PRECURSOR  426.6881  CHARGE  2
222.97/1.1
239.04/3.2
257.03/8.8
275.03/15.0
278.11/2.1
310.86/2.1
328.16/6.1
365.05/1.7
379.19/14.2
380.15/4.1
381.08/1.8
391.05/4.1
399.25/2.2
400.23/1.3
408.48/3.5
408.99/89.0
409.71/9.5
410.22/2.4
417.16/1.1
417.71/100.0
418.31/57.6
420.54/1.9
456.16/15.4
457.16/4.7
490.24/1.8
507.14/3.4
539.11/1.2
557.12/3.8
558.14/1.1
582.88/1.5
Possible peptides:
  ECLQTCR	near certain
Formula: C32H57N11O12S2; Monoisotopic mass: 851.3630 Da; Precursor mass error: -1.5 ppm; Protein: Protein AMBP (AMBP, P02760); Residues: 276-282; Precursor neutral mass: 851.362 Da; Order not fixed by the main ion series: E1-C2, C6-R7
Ion assignments:
y2: 278.11
y5++: 310.86
b3-H2O: 328.16
y3: 379.19
y3 M+1: 380.15
prec-H2O++: 417.71
b4-H2O: 456.16
y4: 507.14
b5-H2O: 557.12

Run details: Material from Homo sapiens was analysed. Sample details: material: blood serum; extract: monomeric IgA1 fraction. Proteins were cut into peptides with trypsin. The instrument was LTQ Orbitrap Velos. Fragments were measured at unit resolution, so match them within 0.5 m/z.